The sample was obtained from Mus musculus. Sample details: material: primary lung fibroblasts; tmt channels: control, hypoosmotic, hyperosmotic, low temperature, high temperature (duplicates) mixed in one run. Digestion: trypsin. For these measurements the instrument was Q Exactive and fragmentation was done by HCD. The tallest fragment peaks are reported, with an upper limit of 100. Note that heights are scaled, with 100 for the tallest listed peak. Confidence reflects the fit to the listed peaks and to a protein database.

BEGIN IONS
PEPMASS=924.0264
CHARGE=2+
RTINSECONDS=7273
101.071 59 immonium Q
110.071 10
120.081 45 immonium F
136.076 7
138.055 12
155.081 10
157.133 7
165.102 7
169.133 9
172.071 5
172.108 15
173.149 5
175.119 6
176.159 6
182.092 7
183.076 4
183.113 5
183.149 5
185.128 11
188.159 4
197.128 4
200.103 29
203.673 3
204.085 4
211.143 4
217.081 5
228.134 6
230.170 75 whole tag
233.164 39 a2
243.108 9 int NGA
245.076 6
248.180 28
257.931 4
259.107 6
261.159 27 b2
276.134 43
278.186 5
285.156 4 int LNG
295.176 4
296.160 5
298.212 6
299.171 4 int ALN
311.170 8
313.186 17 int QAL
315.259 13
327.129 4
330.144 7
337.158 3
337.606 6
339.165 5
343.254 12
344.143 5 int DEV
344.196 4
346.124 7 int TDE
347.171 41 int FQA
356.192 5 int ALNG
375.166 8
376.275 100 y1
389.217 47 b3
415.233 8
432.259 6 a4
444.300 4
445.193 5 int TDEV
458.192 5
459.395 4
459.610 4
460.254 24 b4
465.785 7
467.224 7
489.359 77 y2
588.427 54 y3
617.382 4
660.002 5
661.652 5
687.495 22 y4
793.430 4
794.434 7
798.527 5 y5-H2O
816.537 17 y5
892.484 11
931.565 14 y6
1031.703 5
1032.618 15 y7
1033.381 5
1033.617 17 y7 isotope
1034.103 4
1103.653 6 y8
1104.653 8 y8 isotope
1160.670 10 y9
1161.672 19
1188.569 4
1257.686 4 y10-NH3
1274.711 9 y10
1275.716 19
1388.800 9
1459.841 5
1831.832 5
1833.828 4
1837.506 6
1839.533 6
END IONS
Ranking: {"IFQALNGATDEVVLK(tmt)": "near certain, 99%"}
Monoisotopic mass: 1846.0403 Da
Precursor mass error: -1.1 ppm
Matched intensity: 60%
Bonds covered: 13 of 14
Species: Mus musculus
Observed mass: 1846.038 Da
Residues the ladder does not order: I1-F2